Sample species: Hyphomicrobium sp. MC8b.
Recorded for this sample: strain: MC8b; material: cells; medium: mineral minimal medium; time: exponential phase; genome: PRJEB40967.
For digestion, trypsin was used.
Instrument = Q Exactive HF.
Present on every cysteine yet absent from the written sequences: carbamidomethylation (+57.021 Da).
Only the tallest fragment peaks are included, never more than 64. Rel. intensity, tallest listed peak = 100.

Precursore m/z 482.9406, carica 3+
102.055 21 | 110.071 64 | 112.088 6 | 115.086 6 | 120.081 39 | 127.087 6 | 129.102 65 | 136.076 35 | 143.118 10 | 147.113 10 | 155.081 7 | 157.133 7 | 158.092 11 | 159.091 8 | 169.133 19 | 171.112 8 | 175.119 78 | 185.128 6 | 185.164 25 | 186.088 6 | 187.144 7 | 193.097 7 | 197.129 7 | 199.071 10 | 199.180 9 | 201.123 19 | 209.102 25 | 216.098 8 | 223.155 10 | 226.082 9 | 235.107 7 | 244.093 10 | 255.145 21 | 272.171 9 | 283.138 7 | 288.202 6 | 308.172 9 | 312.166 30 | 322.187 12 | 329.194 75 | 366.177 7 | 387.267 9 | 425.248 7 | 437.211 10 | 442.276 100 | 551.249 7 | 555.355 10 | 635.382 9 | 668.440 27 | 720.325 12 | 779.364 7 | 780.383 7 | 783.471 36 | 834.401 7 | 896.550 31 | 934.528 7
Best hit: NEVAHIDLIIGPR
Estimated probability: 99%
PTMs: none | Elemental formula: C64H107N19O19 | Theoretical neutral mass: 1445.7991 Da | Explained intensity: 64% | Measured neutral mass: 1445.800 Da | Cleavage: one end was not made by the enzyme
Peak identities: 102.055 is immonium E, 110.071 is immonium H, 112.088 is immonium R-NH3, 127.087 is int(GP-CO), 143.118 is int(VA-CO), 155.081 is int(GP), 158.092 is y1-NH3, 171.112 is int(VA), 175.119 is y1, 209.102 is int(AH), 216.098 is a2, 226.082 is b2-H2O, 244.093 is b2, 255.145 is y2-NH3, 272.171 is y2, 308.172 is int(VAH), 312.166 is y3-NH3, 322.187 is int(AHI), 329.194 is y3, 366.177 is int(HID), 425.248 is y4-NH3, 437.211 is int(EVAH), 442.276 is y4, 551.249 is b5, 555.355 is y5, 668.440 is y6, 779.364 is b7, 783.471 is y7, 896.550 is y8